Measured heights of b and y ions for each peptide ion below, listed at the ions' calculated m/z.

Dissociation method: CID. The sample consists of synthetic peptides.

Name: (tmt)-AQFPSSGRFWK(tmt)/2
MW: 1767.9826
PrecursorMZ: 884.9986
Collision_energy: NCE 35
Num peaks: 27
301.207 14 b1
376.276 15 y1
429.266 48 b2
530.790 6 b8^2
548.809 31 y7^2
562.355 9 y2
576.334 44 b3
597.335 10 y8^2
604.325 3 b9^2
670.869 10 y9^2
673.387 2 b4
697.364 10 b10^2
709.423 13 y3
734.899 15 y10^2
760.419 4 b5
847.451 5 b6
865.525 2 y4
904.473 2 b7
922.546 7 y5
1009.578 6 y6
1060.574 8 b8
1096.610 6 y7
1193.663 100 y8
1207.642 4 b9
1340.731 28 y9
1393.721 11 b10
1468.790 14 y10

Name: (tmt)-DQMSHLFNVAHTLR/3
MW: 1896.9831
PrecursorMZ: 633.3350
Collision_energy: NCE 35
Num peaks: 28
345.197 14 b1
389.251 8 y3
405.733 49 y7^2
414.697 84 b5^2
471.239 84 b6^2
473.256 8 b2
479.267 11 y8^2
526.310 35 y4
535.809 32 y9^2
544.773 49 b7^2
597.347 73 y5
601.795 100 b8^2
604.296 32 b3
647.854 5 y11^2
651.329 49 b9^2
686.848 30 b10^2
691.328 43 b4
696.415 22 y6
713.375 3 y12^2
755.377 8 b11^2
777.404 14 y13^2
805.901 5 b12^2
810.458 51 y7
828.387 32 b5
862.443 14 b13^2
941.471 11 b6
957.526 73 y8
1070.611 11 y9

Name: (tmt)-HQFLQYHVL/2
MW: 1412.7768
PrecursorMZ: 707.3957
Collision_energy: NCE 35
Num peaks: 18
367.229 1 b1
368.229 3 y3
378.224 1 b4^2
442.253 5 b5^2
495.288 3 b2
524.285 7 y8^2
531.293 4 y4
592.314 100 b7^2
641.848 84 b8^2
642.356 45 b3
659.351 5 y5
755.440 3 b4
772.435 1 y6
883.499 11 b5
919.504 2 y7
1046.562 20 b6
1047.562 10 y8
1183.621 2 b7

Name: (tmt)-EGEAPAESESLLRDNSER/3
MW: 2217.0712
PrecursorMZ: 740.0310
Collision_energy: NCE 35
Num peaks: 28
304.162 1 y2
359.213 4 b1
391.194 1 y3
416.234 1 b2
501.770 1 y8^2
505.237 42 y4
545.277 24 b3
609.807 2 y10^2
616.314 18 b4
620.263 14 y5
653.323 19 y11^2
713.367 3 b5
717.845 3 y12^2
784.404 6 b6
799.915 17 b13^2
801.890 6 y14^2
837.408 14 y15^2
857.428 100 b14^2
901.929 1 y16^2
913.446 13 b7
914.450 9 b15^2
930.440 10 y17^2
957.966 4 b16^2
1000.478 4 b8
1022.487 27 b17^2
1129.521 6 b9
1216.553 1 b10
1329.637 2 b11

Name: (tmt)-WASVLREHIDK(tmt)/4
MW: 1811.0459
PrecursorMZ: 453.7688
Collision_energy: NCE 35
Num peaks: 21
302.697 5 y3^2
376.276 19 y1
380.563 2 y7^3
403.563 7 b8^3
413.585 1 y8^3
435.748 2 y5^2
441.257 2 b9^3
442.596 15 y9^3
471.790 1 b6^2
479.600 20 b10^3
487.287 2 b2
491.303 36 y2
513.798 2 y6^2
536.311 5 b7^2
570.340 10 y7^2
574.319 4 b3
604.841 100 b8^2
619.875 4 y8^2
663.391 1 y9^2
673.387 1 b4
698.909 1 y10^2

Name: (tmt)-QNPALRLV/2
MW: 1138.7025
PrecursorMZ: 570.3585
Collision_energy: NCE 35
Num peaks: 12
231.170 5 y2
358.229 20 b1
387.271 5 y3
455.277 100 b6^2
472.272 38 b2
500.355 4 y4
511.819 28 b7^2
640.362 29 b4
668.445 30 y6
753.446 17 b5
782.488 28 y7
909.547 2 b6